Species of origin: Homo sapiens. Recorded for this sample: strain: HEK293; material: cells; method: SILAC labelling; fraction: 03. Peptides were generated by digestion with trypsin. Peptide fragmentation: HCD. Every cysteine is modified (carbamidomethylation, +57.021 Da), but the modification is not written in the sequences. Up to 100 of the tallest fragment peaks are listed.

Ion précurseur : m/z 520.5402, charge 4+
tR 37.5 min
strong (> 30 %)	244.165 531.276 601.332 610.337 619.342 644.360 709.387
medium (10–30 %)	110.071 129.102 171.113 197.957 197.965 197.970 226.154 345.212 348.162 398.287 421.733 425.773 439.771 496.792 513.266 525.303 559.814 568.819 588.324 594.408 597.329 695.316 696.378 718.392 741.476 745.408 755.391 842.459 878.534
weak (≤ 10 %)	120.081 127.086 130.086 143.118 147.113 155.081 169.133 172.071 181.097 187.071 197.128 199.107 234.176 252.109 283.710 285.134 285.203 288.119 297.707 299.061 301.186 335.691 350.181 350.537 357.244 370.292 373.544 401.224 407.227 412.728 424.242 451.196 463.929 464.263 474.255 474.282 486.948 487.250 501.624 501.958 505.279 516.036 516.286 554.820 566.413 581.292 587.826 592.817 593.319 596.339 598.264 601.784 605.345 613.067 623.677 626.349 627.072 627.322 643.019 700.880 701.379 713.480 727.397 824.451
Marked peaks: 147.11 [y1]; 244.17 [y2]; 345.21 [y3]; 474.26 [y4]; 531.28 [y5]; 644.36 [y6]; 745.41 [y7]; 842.46 [y8]; 421.73 [y8++]; 285.20 [b2]; 398.29 [b3]; 594.41 [b5]; 297.71 [b5++]; 741.48 [b6]; 878.53 [b7]; 439.77 [b7++]; 496.79 [b8++]; 525.30 [b9++]; 350.54 [b9+++]; 568.82 [b10++]; 619.34 [b11++]; 718.39 [b13++]; 129.10 [y1-H2O]; 130.09 [y1-NH3]; 226.15 [y2-H2O]; 513.27 [y5-H2O]; 626.35 [y6-H2O]; 727.40 [y7-H2O]; 824.45 [y8-H2O]; 412.73 [y8-H2O++]; 559.81 [b10-H2O++]; 610.34 [b11-H2O++]; 709.39 [b13-H2O++]; 370.29 [a3]; 566.41 [a5]; 713.48 [a6]; 516.04 [precursor-H2O++++]; 516.29 [precursor-NH3++++]; 143.12 [int(LG-CO)]; 169.13 [int(PV-CO)]; 171.11 [int(LG)]; 172.07 [int(NG)]; 181.10 [int(TP-H2O)]; 187.07 [int(GE)]; 197.13 [int(PV)]; 199.11 [int(TP)]; 252.11 [int(HN)]; 285.13 [int(FH)]; 288.12 [int(GET)]; 110.07 [H immonium]; 120.08 [F immonium]
Assignment: RKIPVFHNGSTPTLGETPK (firm)
Elemental formula: C93H151N27O27; Precursor mass error: +2.1 ppm; Bonds covered: 16 of 18; From protein: Sodium bicarbonate cotransporter 3 (SLC4A7, Q9Y6M7); Location: 547-565; Measured neutral mass: 2078.132 Da; Stretches of unproven order: R1-K2, P4-V5